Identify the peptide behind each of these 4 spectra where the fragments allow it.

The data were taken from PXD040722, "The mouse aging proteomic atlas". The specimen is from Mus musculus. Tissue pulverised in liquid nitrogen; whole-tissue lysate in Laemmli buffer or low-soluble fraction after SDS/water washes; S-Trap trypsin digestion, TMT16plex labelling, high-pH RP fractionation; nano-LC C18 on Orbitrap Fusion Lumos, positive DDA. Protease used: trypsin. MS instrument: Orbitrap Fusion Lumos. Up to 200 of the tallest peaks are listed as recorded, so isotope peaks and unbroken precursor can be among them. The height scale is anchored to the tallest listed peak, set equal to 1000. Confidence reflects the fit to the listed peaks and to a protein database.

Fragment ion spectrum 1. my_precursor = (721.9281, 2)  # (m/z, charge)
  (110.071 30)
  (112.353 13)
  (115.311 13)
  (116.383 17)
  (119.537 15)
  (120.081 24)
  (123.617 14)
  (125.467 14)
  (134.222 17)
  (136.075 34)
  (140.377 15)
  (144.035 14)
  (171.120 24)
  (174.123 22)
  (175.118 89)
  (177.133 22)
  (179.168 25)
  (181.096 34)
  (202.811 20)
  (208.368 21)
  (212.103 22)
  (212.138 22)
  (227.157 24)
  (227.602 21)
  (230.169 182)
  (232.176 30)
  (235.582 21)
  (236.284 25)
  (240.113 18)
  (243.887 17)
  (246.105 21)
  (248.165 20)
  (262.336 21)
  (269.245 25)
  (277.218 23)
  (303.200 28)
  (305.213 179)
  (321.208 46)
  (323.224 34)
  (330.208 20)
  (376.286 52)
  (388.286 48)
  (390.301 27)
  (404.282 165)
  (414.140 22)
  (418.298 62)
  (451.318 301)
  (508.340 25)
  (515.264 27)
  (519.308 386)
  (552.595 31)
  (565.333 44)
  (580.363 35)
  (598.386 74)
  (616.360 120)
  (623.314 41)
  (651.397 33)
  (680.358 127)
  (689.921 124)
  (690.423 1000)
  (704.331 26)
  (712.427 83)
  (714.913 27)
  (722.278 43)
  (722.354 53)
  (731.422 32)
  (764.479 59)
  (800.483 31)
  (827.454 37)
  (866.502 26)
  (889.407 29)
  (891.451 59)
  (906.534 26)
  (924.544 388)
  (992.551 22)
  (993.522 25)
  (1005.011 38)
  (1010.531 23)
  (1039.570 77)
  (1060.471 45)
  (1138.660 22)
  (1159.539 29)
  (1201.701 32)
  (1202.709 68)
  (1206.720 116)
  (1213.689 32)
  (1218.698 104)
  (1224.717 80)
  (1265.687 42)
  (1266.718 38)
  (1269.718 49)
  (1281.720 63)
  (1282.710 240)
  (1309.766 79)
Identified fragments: 120.081 F immonium, 305.213 intact tag, 376.286 a1+, 404.282 b1+, 451.318 y1+, 519.308 b2+, 598.386 y2+, 712.427 y3+, 731.422 b4+, 827.454 b5-H2O+, 924.544 y5+, 1039.570 y6+
Peptide: [TMTpro]-VDP[Oxidation]VNFK[TMTpro]
Reliability: 40%
Other contenders: something else - 60%

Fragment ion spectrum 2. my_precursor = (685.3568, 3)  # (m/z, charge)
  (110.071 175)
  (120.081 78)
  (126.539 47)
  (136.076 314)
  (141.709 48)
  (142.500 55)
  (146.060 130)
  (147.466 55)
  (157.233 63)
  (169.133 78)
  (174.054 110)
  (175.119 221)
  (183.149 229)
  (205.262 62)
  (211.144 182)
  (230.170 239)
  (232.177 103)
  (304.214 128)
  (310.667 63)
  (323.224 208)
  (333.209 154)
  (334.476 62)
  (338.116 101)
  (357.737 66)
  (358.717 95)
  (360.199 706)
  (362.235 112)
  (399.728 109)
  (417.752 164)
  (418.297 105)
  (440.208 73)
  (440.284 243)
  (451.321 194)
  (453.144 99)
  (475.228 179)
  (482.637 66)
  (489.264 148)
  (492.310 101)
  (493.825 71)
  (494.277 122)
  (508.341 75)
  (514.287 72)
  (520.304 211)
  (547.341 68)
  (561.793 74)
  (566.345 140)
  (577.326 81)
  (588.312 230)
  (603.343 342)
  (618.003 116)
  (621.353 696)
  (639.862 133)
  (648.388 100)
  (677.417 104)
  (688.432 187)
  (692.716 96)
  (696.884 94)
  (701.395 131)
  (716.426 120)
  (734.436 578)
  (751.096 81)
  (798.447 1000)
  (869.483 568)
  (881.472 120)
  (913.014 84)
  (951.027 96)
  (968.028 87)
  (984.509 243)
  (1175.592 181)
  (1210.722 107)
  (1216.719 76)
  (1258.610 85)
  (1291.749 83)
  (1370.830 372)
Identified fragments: 175.119 y1+, 183.149 int. PL-CO, 211.144 int. PL, 360.199 y4+, 362.235 b1+, 399.728 y8++, 475.228 y5+, 492.310 a3+, 520.304 b3+, 588.312 y6+, 603.343 b4-H2O+, 621.353 b4+, 701.395 y7+, 716.426 b5-H2O+, 734.436 b5+, 798.447 y8+, 869.483 y9+, 881.472 b6+, 984.509 y10+
Peptide: [TMTpro]-GSATLM[Oxidation]WDAPLLDGGAR as its M+3 isotope
Reliability: 98%
Matched intensity: 49%
Bonds covered: 13 of 16

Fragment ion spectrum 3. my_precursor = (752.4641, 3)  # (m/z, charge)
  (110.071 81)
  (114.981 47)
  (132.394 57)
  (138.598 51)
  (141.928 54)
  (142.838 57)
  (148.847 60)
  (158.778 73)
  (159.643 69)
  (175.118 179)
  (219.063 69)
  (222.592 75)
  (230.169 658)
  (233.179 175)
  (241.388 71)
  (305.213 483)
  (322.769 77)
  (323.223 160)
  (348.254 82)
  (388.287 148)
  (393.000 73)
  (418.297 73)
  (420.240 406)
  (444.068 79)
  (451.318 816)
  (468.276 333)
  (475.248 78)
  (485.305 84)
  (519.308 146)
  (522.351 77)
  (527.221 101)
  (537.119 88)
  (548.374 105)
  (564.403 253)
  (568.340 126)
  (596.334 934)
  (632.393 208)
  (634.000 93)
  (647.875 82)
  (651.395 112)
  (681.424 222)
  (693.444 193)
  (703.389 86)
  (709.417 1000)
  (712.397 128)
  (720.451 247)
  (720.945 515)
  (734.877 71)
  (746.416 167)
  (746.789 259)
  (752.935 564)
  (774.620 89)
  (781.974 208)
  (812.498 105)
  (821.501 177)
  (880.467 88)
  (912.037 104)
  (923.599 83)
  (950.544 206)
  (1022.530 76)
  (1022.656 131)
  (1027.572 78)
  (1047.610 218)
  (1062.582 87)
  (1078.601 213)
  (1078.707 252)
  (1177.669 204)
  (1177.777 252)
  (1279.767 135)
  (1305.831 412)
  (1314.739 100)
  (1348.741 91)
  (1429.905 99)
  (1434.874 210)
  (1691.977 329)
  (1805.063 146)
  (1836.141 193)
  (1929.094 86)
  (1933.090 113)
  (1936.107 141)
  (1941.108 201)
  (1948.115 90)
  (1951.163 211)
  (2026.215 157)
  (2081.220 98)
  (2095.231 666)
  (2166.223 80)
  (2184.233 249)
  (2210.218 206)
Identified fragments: none
Peptide: unknown

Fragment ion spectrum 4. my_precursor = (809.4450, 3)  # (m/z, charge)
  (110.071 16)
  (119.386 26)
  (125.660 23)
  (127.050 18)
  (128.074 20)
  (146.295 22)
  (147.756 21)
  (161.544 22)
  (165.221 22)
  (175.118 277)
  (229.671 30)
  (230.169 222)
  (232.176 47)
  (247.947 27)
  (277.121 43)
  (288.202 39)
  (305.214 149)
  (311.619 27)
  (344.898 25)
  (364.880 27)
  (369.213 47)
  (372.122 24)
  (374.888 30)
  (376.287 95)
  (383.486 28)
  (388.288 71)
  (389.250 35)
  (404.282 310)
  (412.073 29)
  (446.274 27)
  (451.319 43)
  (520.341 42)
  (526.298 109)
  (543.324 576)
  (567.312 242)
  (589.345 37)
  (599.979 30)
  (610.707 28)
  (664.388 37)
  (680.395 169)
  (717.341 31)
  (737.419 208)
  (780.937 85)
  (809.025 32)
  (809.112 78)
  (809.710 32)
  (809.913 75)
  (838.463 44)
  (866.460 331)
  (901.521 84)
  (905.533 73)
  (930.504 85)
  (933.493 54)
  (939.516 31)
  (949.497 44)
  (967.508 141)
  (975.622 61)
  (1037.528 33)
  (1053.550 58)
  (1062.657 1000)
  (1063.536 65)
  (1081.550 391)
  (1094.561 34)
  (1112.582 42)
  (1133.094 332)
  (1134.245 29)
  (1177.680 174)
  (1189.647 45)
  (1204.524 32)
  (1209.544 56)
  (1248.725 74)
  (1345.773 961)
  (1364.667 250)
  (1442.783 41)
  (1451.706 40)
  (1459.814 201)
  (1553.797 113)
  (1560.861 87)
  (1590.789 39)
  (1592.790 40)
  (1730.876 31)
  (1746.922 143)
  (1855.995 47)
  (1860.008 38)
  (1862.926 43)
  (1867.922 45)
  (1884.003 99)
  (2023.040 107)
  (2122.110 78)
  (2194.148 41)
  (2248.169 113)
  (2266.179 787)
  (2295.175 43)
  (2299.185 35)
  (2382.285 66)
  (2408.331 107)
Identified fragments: 175.118 y1+, 277.121 int. M[Dioxidation]L, 288.202 y2+, 305.214 intact tag, 369.213 int. PGTI, 376.287 a1+, 389.250 y3+, 404.282 b1+, 446.274 y4+, 520.341 int. SK[TMTpro], 526.298 y5-NH3+, 543.324 y5+, 567.312 b2+, 589.345 y8++, 664.388 y10-H2O++, 680.395 b3+, 737.419 b4+, 780.937 y12++, 838.463 a5+, 866.460 b5+, 930.504 y15++, 933.493 b12-H2O++, 939.516 a6+, 949.497 b6-H2O+, 967.508 b6+, 975.622 y6+, 1053.550 a7+, 1062.657 y7+, 1063.536 b7-H2O+, 1081.550 b7+, 1177.680 y8+, 1248.725 y9+, 1345.773 y10+, 1364.667 b10+, 1442.783 y11-NH3+, 1451.706 b11+, 1459.814 y11+, 1560.861 y12+, 1746.922 y14+, 1855.995 a12+, 1860.008 y15+, 1884.003 b12+, 2023.040 y16+, 2122.110 b15-NH3+
Peptide: [TMTpro]-VM[Dioxidation]LGETNPADSK[TMTpro]PGTIR
Reliability: 90%
Matched intensity: 68%
Bonds covered: 16 of 16
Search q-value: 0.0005